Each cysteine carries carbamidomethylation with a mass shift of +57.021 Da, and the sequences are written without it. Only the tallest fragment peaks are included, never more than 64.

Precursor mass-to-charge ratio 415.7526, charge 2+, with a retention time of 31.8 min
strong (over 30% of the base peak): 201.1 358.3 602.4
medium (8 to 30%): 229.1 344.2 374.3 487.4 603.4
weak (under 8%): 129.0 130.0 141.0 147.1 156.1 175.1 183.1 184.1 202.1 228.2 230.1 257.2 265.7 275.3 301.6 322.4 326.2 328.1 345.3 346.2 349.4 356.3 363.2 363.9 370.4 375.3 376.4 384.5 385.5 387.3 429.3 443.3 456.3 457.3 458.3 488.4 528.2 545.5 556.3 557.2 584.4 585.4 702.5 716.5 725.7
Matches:
#1 DIDIVKK | 0.99
Mods: none
Chemical formula: C37H67N9O12
Calculated monoisotopic mass: 829.4909 Da
Precursor error: -0.3 ppm
Matched intensity: 84%
Backbone bonds with an ion: 6 of 6
Species: Mesomycoplasma hyopneumoniae
Neutral mass: 829.491 Da
Residues whose order the peaks leave open: none
Peak annotations: 129.0 (y1-H2O), 147.1 (y1), 201.1 (a2), 229.1 (b2), 257.2 (y2-H2O), 275.3 (y2), 344.2 (b3), 358.3 (y6++), 374.3 (y3), 375.3 (y3 isotope), 429.3 (a4), 457.3 (b4), 458.3 (b4 isotope), 487.4 (y4), 488.4 (y4 isotope), 556.3 (b5), 557.2 (b5 isotope), 584.4 (y5-H2O), 602.4 (y5), 603.4 (y5 isotope)

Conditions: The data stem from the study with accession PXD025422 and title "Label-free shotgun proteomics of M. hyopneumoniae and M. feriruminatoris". Species listed for the study: Mesomycoplasma hyopneumoniae 232 and Mycoplasma feriruminatoris. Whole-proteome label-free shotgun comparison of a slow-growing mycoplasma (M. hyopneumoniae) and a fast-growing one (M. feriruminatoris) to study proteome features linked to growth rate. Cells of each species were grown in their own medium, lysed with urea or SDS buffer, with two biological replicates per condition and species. The sample: strain: 232; material: cells; medium: Hayflick medium without glucose with 0.5% sodium pyruvate; time: 48 h growth. Protease: trypsin. Instrument: LTQ Orbitrap Velos; fragmentation: CID. MS2 resolution: low (0.5 m/z tolerance).